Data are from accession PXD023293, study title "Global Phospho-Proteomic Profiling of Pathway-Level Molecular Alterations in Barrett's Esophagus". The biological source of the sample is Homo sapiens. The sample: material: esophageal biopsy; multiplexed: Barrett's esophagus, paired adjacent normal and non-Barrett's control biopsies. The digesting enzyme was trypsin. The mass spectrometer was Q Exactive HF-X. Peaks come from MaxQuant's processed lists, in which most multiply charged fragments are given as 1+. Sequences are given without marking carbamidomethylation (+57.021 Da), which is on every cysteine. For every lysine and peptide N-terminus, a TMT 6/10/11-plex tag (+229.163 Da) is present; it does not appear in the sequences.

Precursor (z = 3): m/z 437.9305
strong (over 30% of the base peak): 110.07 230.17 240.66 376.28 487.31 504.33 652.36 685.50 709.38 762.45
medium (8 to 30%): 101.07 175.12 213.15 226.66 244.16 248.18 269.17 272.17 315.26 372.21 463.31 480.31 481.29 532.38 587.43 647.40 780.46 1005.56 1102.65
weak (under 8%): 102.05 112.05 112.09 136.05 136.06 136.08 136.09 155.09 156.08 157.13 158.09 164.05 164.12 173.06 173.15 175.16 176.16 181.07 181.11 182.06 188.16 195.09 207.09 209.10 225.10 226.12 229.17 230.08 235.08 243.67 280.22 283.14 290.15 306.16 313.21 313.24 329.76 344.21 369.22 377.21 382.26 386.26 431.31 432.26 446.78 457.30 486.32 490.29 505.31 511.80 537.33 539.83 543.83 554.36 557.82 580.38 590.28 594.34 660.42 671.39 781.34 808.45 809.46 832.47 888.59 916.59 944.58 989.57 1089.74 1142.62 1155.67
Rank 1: IHGDGVQK [0.98]
Mass error: -1.2 ppm
Matched intensity: 53%
Cleavages seen: 6 of 7
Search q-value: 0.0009
Protein: Intermembrane lipid transfer protein VPS13B (VPS13B, Q7Z7G8)
Residues the ladder does not order: I1-H2
Fragment annotation: 101.07 imm(Q); 110.07 imm(H); 173.06 int. GD; 195.09 int. HG; 230.08 int. GDG; 230.17 intact tag; 240.66 b2(2+); 244.16 y2-17(2+); 269.17 b3(2+); 315.26 a1; 376.28 y1; 432.26 precursor-17(3+); 480.31 b2; 486.32 y2-18; 487.31 y2-17; 504.33 y2; 537.33 b3; 652.36 b4; 660.42 y4; 709.38 b5; 780.46 a6; 808.45 b6; 832.47 y6